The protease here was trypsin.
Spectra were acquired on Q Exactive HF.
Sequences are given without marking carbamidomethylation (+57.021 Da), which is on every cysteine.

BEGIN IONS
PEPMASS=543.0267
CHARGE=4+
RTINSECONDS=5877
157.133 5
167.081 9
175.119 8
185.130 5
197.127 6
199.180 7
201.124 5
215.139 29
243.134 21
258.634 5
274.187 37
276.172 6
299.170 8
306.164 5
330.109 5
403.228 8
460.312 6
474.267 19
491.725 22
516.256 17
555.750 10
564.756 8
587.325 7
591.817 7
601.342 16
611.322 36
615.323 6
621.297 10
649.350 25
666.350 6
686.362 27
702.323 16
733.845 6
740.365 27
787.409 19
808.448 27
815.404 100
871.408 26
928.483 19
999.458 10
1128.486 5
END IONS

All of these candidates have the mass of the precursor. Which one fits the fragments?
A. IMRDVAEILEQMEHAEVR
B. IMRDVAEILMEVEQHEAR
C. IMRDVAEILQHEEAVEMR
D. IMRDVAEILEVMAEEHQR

It is A, IMRDVAEILEQMEHAEVR. Ion matches (b and y): 17 for A, 9 for B, 10 for C and 10 for D.

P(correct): 0.99
Peak labels:
y1 175.119
internal EI-CO 215.139
internal EI 243.134
b4²⁺ 258.634
y2 274.187
y5²⁺ 306.164
y3 403.228
y4 474.267
y8-NH3²⁺ 491.725
b4 516.256
y9-H2O²⁺ 555.750
y9²⁺ 564.756
y5 611.322
b5 615.323
y10²⁺ 621.297
b6 686.362
y12-NH3²⁺ 733.845
y6 740.365
a7 787.409
b7 815.404
y7 871.408
b8 928.483
y8 999.458